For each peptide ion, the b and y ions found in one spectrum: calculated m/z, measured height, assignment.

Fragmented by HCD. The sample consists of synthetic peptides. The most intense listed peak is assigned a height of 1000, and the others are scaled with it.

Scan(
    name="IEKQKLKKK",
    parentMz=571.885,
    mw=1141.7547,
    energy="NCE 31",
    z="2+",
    m_z=[147.113, 243.134, 275.208, 450.821, 498.832, 515.343, 516.387, 644.482, 740.466, 772.540, 868.561, 900.635, 996.656],
    intensity=[490, 270, 370, 1000, 740, 580, 150, 170, 260, 410, 290, 480, 340],
    assignment=["y1", "b2", "y2", "y7(2+)", "b8(2+)", "y8(2+)", "y4", "y5", "b6", "y6", "b7", "y7", "b8"]
)

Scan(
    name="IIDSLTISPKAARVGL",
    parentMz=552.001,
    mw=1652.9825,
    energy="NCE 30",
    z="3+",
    m_z=[227.175, 342.202, 406.261, 449.777, 506.319, 515.330, 556.843, 586.367, 613.385, 656.901, 714.414, 761.951, 770.956, 811.515, 898.547, 1011.631, 1112.679],
    intensity=[130, 30, 30, 80, 30, 10, 100, 30, 60, 150, 1000, 20, 250, 140, 140, 40, 30],
    assignment=["b2", "b3", "y8(2+)", "y9(2+)", "y10(2+)", "y5", "y11(2+)", "y6", "y12(2+)", "y13(2+)", "y14(2+)", "b15(2+)", "y15(2+)", "y8", "y9", "y10", "y11"]
)

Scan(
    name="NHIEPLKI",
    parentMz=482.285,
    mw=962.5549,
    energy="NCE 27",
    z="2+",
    m_z=[132.102, 252.109, 260.197, 296.148, 365.193, 373.281, 416.737, 425.263, 470.334, 494.236, 591.289, 599.376, 704.373, 712.460, 832.468],
    intensity=[110, 820, 450, 20, 430, 20, 60, 200, 290, 680, 180, 150, 1000, 360, 90],
    assignment=["y1", "b2", "y2", "b5(2+)", "b3", "y3", "b7(2+)", "y7(2+)", "y4", "b4", "b5", "y5", "b6", "y6", "b7"]
)

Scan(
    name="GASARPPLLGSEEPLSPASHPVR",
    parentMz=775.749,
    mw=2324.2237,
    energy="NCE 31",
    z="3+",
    m_z=[129.066, 175.119, 216.098, 333.688, 371.240, 375.716, 382.214, 425.730, 432.259, 443.236, 460.769, 504.285, 508.299, 530.799, 568.807, 595.331, 633.328, 666.368, 681.854, 703.357, 738.396, 750.426, 763.421, 781.912, 850.453, 863.510, 920.531, 963.537, 978.003, 1007.563, 1026.529, 1060.590, 1099.090, 1136.606, 1189.632, 1265.648, 1318.675, 1462.729, 1475.785, 1562.817],
    intensity=[40, 60, 30, 20, 200, 30, 290, 260, 40, 220, 90, 70, 70, 390, 70, 130, 80, 90, 50, 30, 40, 220, 1000, 30, 630, 270, 140, 200, 40, 100, 30, 800, 30, 270, 80, 650, 30, 40, 40, 60],
    assignment=["b2", "y1", "b3", "y6(2+)", "y3", "b8(2+)", "y7(2+)", "y8(2+)", "b9(2+)", "b5", "b10(2+)", "b11(2+)", "y4", "y10(2+)", "b12(2+)", "y5", "b13(2+)", "y6", "b14(2+)", "y13(2+)", "b15(2+)", "b8", "y7", "b16(2+)", "y8", "b9", "b10", "y9", "b20(2+)", "b11", "b21(2+)", "y10", "y21(2+)", "b12", "y11", "b13", "y12", "y14", "b15", "b16"]
)

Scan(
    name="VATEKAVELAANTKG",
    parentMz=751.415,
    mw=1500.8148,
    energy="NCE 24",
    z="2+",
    m_z=[171.113, 204.134, 272.160, 305.182, 401.203, 419.225, 471.269, 490.262, 506.787, 529.298, 542.306, 551.317, 561.299, 599.327, 600.335, 615.838, 649.851, 666.362, 674.383, 699.404, 701.880, 713.899, 803.426, 828.446, 902.494, 941.530, 973.531, 1012.567, 1083.604, 1101.626, 1197.647, 1230.669, 1298.695, 1331.717],
    intensity=[230, 450, 180, 290, 290, 350, 60, 440, 120, 310, 110, 250, 350, 70, 530, 140, 310, 1000, 380, 570, 420, 180, 540, 310, 540, 300, 870, 340, 330, 280, 210, 90, 270, 90],
    assignment=["b2", "y2", "b3", "y3", "b4", "y4", "b9(2+)", "y5", "b10(2+)", "b5", "b11(2+)", "y11(2+)", "y6", "b12(2+)", "b6", "y12(2+)", "b13(2+)", "y13(2+)", "y7", "b7", "y14(2+)", "b14(2+)", "y8", "b8", "y9", "b9", "y10", "b10", "b11", "y11", "b12", "y12", "b13", "y13"]
)

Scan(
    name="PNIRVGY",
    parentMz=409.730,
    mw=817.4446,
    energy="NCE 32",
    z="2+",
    m_z=[182.081, 212.103, 239.103, 241.148, 325.187, 338.171, 481.288, 494.272, 607.356, 637.378, 721.399],
    intensity=[120, 130, 50, 40, 10, 20, 40, 130, 330, 30, 1000],
    assignment=["y1", "b2", "y2", "b4(2+)", "b3", "y3", "b4", "y4", "y5", "b6", "y6"]
)

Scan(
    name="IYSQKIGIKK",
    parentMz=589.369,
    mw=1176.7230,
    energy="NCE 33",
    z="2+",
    m_z=[147.113, 275.208, 277.155, 364.187, 388.292, 407.779, 445.313, 451.295, 492.245, 532.827, 558.397, 620.340, 686.492, 733.424, 790.446, 814.551, 901.583, 903.530, 1064.646],
    intensity=[340, 220, 290, 50, 30, 20, 310, 320, 30, 500, 270, 110, 270, 70, 180, 130, 1000, 70, 280],
    assignment=["y1", "y2", "b2", "b3", "y3", "y7(2+)", "y4", "y8(2+)", "b4", "y9(2+)", "y5", "b5", "y6", "b6", "b7", "y7", "y8", "b8", "y9"]
)

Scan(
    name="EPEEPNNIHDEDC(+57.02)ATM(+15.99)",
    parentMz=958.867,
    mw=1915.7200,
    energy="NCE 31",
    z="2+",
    m_z=[166.053, 227.103, 267.101, 338.138, 356.145, 485.188, 498.169, 613.196, 710.287, 716.777, 781.298, 923.411, 994.324, 1060.469, 1107.408, 1221.451, 1432.547, 1561.589],
    intensity=[720, 90, 1000, 670, 130, 70, 90, 30, 30, 90, 40, 30, 160, 40, 30, 30, 200, 100],
    assignment=["y1", "b2", "y2", "y3", "b3", "b4", "y4", "y5", "b12(2+)", "y12(2+)", "y13(2+)", "b8", "y8", "b9", "y9", "y10", "y12", "y13"]
)

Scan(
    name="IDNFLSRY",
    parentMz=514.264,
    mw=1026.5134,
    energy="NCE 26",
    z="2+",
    m_z=[182.081, 229.118, 338.182, 343.161, 400.208, 423.727, 425.214, 490.230, 538.298, 603.314, 685.367, 799.410, 846.447, 914.437],
    intensity=[100, 600, 90, 330, 90, 60, 670, 200, 980, 50, 450, 1000, 60, 870],
    assignment=["y1", "b2", "y2", "b3", "y6(2+)", "b7(2+)", "y3", "b4", "y4", "b5", "y5", "y6", "b7", "y7"]
)